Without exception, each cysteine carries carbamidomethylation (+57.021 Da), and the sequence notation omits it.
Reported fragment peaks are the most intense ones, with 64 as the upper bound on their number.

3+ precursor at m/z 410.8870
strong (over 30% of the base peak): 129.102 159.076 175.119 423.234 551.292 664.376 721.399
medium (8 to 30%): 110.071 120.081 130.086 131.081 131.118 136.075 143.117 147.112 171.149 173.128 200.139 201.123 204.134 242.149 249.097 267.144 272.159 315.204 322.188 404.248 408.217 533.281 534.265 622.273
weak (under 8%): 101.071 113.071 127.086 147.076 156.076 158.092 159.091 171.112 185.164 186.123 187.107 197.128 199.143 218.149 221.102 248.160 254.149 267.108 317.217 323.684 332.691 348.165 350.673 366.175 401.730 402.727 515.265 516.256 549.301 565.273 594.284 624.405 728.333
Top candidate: LQHGEYVSLGK
Match probability: 99%
Calculated mass: 1229.6404 Da | Share of listed intensity explained: 24% | Cleavages seen: 7 of 10 | Residues the ladder does not order: L1-Q2, H3-E5
Fragment matches:
147.112 y(1)
204.134 y(2)
317.217 y(3)
404.248 y(4)
242.149 b(2)
565.273 b(5)
728.333 b(6)
129.102 y(1)-18
130.086 y(1)-17
186.123 y(2)-18
187.107 y(2)-17
534.265 b(10)-17^2
101.071 Imm-Q
110.071 Imm-H
136.075 Imm-Y
Likely co-fragmented peptide: TGLQTFR, charge 2, m/z 411.73; its peaks: b(2) 159.076, y(1) 175.119, b(3) 272.159, y(2) 322.188, y(3) 423.234, y(4) 551.292, y(5) 664.376, y(6) 721.399

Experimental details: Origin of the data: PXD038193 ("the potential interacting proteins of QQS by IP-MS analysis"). Derived from Arabidopsis thaliana. Conditions of this sample: material: anthers; time: flower stage 12-15; genotype: QQS overexpression (35S:QQS-GFP); extract: anti-GFP immunoprecipitation. The proteins had been digested by trypsin. Tandem mass spectra were obtained on LTQ by means of HCD fragmentation.